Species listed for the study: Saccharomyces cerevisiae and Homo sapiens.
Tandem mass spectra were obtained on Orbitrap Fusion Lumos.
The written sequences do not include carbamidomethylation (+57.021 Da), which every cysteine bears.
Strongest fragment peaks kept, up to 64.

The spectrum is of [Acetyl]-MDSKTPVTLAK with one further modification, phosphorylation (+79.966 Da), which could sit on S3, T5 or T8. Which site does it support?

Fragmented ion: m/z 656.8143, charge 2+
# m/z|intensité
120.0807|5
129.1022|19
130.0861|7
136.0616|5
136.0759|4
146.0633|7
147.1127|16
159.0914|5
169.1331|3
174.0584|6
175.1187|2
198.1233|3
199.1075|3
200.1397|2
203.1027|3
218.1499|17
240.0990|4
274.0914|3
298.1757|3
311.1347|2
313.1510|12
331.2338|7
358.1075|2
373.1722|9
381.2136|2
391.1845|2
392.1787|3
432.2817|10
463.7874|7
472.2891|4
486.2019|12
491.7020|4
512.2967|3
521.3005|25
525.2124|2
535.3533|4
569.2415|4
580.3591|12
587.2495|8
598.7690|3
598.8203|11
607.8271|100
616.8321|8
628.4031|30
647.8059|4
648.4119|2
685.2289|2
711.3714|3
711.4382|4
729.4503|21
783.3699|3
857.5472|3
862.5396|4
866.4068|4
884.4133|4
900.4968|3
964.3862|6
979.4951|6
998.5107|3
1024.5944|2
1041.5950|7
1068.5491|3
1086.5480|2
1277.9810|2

On the basis of y7 at 729.4503 and y8 at 857.5472, the site that fits is S3, not T5. The observation of y4 at 432.2817, y6 at 628.4031 and y7 at 729.4503 is consistent with S3 and inconsistent with T8. The peptide is [Acetyl]-MDS[Phospho]KTPVTLAK; the site is S3.

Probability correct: 99%
Fragment annotation: y1 = 147.1127 | y2 = 218.1499 | y3 = 331.2338 | y4 = 432.2817 | y6 = 628.4031 | y7 = 729.4503 | y8 = 857.5472 | b1 = 174.0584 | b5 = 685.2289 | b8^2 = 491.7020 | y1-H2O = 129.1022 | y1-NH3 = 130.0861 | y2-H2O = 200.1397 | y7-H2O = 711.4382 | y9-H3PO4^2 = 463.7874 | y10-H3PO4 = 1041.5950 | y10-H3PO4^2 = 521.3005 | b3-H3PO4 = 358.1075 | b4-H3PO4 = 486.2019 | b5-H3PO4 = 587.2495 | b7-H3PO4 = 783.3699 | b8-H3PO4 = 884.4133 | b8-H2O = 964.3862 | b10-H3PO4 = 1068.5491 | a1 = 146.0633 | precursor-H3PO4^2 = 607.8271 | precursor-H2O^2 = 647.8059 | internal TP = 199.1075 | internal TPV = 298.1757